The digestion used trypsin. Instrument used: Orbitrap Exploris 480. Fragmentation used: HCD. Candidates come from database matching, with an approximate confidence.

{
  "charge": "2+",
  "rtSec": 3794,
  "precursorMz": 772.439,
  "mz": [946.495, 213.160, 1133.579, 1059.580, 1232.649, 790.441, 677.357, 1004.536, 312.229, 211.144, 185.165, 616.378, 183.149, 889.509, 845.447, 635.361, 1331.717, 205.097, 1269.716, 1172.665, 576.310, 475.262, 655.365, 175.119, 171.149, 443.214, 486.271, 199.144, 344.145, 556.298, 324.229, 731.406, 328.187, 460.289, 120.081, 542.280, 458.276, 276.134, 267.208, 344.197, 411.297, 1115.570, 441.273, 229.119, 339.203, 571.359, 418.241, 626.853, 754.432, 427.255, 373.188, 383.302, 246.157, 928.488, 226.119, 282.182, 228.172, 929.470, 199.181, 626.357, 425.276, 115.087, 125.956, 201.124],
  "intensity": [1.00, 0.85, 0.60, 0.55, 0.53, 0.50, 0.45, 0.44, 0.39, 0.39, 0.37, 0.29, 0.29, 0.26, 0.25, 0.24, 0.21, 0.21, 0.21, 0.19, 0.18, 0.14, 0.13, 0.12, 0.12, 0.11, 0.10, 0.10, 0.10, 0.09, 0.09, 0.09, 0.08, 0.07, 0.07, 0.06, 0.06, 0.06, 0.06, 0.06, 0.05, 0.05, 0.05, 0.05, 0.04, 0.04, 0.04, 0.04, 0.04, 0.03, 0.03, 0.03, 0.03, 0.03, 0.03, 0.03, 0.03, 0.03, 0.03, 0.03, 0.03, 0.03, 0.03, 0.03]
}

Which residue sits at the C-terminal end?
Arginine, i.e. R.

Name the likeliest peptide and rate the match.
1. VLVVEDVITTGGSVR (near certain, 99%)

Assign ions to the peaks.
* 175.12 = y1
* 418.24 = y4
* 475.26 = y5
* 576.31 = y6
* 677.36 = y7
* 790.44 = y8
* 889.51 = y9
* 1004.54 = y10
* 1133.58 = y11
* 1232.65 = y12
* 1331.72 = y13
* 213.16 = b2
* 312.23 = b3
* 411.30 = b4
* 655.37 = b6
* 754.43 = b7
* 344.20 = y3-17
* 1115.57 = y11-18
* 185.17 = a2
* 383.30 = a4
* 171.15 = internal VV-28
* 199.14 = internal VV
* 201.12 = internal VE-28
* 229.12 = internal VE
* 328.19 = internal VVE
* 344.15 = internal VED
* 441.27 = internal LVVE
* 443.21 = internal VVED
Further peaks fit a co-eluting peptide: FGAPLITNDGVTIAR [z=2] - b2 205.10, y2 246.16, b3 276.13, b4 373.19, y4 460.29, b5 486.27, y6 616.38, y7 731.41, y8 845.45, b9 929.47, y9 946.50, y10 1059.58, y11 1172.67, y12 1269.72